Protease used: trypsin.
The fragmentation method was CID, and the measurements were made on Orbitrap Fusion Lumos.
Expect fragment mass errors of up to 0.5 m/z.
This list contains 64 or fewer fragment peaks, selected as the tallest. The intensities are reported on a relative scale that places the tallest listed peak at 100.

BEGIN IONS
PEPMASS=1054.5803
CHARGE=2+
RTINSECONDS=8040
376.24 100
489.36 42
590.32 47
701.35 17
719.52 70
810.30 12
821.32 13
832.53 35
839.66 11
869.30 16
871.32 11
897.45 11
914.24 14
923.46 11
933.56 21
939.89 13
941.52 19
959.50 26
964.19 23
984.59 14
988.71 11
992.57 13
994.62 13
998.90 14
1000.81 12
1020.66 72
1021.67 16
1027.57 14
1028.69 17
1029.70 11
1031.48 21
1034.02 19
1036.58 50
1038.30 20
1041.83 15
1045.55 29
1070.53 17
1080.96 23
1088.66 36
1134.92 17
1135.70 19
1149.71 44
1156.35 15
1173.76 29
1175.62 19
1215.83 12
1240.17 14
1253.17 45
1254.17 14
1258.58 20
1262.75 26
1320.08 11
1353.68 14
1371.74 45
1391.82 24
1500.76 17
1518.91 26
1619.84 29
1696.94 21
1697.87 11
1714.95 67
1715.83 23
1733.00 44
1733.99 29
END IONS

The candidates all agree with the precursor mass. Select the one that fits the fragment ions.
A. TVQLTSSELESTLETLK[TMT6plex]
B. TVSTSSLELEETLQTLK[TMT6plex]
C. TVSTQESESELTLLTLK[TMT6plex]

Option A: TVQLTSSELESTLETLK[TMT6plex]. The b and y ions that match come to 16 for A, 6 for B and 6 for C.

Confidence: 99%
Assignments: 376.24 y1 | 489.36 y2 | 590.32 y3 | 719.52 y4 | 832.53 y5 | 933.56 y6 | 941.52 b9-18 | 959.50 b9 | 1020.66 y7 | 1021.67 y7 iso1 | 1045.55 parent-18^2+ | 1070.53 b10-18 | 1088.66 b10 | 1149.71 y8 | 1175.62 b11 | 1258.58 b12-18 | 1262.75 y9 | 1371.74 b13-18 | 1391.82 y10 | 1500.76 b14-18 | 1518.91 b14 | 1619.84 b15 | 1714.95 b16-18 | 1715.83 b16-18 iso1 | 1733.00 b16 | 1733.99 b16 iso1